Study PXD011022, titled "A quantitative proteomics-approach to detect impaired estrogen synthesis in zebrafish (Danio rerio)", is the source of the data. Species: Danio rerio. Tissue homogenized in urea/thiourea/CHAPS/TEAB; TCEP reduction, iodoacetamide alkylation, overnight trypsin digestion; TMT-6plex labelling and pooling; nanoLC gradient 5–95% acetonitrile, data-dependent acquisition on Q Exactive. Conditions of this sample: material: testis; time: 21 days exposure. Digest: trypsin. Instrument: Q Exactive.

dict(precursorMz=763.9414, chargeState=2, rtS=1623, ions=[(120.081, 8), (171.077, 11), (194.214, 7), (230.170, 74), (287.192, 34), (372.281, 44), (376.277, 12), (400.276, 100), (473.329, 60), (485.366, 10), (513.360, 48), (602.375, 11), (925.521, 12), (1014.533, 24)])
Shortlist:
* [+229.1629]-GIIPEADEPK[+229.1629] [0.99]
Molecular formula: C63[13C]8H117N13[15N]2O21 | Precursor error: -4.9 ppm | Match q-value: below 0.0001 | Neutral mass: 1525.868 Da
Annotated peaks: y1 at 376.28, y2 at 473.33, y3 at 602.38, y7 at 1014.53, b1 at 287.19, b2 at 400.28, b3 at 513.36, b7 at 925.52, a2 at 372.28, a3 at 485.37, tag ion at 230.17